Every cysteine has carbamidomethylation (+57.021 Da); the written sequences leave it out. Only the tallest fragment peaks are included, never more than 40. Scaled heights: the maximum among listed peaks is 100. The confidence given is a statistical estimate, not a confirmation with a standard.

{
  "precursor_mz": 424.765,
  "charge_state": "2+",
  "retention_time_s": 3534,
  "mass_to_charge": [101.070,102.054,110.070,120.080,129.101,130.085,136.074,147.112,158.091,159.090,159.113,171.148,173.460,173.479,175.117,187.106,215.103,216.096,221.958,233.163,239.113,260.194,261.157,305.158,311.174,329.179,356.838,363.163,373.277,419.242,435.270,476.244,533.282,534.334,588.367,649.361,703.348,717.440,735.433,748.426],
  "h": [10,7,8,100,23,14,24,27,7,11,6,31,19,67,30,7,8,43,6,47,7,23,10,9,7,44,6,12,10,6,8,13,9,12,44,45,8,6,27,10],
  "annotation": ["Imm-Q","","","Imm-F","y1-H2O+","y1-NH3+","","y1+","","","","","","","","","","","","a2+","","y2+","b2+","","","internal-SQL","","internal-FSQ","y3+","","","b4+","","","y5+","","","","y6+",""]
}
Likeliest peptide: LFSQLLK - 50%; LFSQLIK - 50%
The I/L forms fit the peaks equally well.

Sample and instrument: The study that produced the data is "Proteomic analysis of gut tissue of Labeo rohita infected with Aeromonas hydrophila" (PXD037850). The biological source of the sample is Labeo rohita. Conditions of this sample: material: intestine tissue; treatment: vehicle (PBS injection); time: 48 hours post infection. Enzyme: trypsin. Spectra from Orbitrap Fusion, fragmentation method HCD.